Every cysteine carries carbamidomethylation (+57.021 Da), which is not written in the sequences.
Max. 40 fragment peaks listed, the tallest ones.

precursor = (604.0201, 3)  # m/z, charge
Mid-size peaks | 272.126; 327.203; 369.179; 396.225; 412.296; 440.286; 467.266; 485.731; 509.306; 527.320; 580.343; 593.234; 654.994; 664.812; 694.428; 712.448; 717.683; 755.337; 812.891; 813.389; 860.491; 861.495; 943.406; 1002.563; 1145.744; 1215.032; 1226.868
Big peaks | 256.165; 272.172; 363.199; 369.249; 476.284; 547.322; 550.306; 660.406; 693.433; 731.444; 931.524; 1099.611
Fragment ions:
| m/z | ion |
|---|---|
| 363.199 | y3 +TSR |
| 476.284 | y4 +L |
| 547.322 | y5 +A |
| 660.406 | y6 +L |
| 731.444 | y7 +A |
| 860.491 | y8 +E |
| 931.524 | y9 +A |
| 1002.563 | y10 +A |
| 1099.611 | y11 +P |
| 550.306 | y11^2 |
| 256.165 | b3 +ALA |
| 369.249 | b4 +L |
| 440.286 | b5 +A |
| 861.495 | y18-17^2 |
| 580.343 | b7-18 |
| 693.433 | b8-18 |
| 272.126 | internal AAE |
| 369.179 | internal PAAE |
Peptide: ALALAGTIPAAEALALTSR
Confidence: very high, 99%
Modifications: none
Calculated mass: 1809.0360 Da
Precursor mass error: +1.4 ppm
Bonds covered: 12 of 18
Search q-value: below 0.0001
Source protein: Aminopeptidase (MXAN_7158, Q1CWF2)
Residues: 612-630
Protein's organism: Myxococcus xanthus

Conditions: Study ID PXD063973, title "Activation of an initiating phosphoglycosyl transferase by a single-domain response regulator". This one is from Myxococcus xanthus DK 1622. Conditions of this sample: strain: DK1622 background; material: cells. The digestion used trypsin. Mass spectrometer: Orbitrap Exploris 480. Fragmentation method: HCD.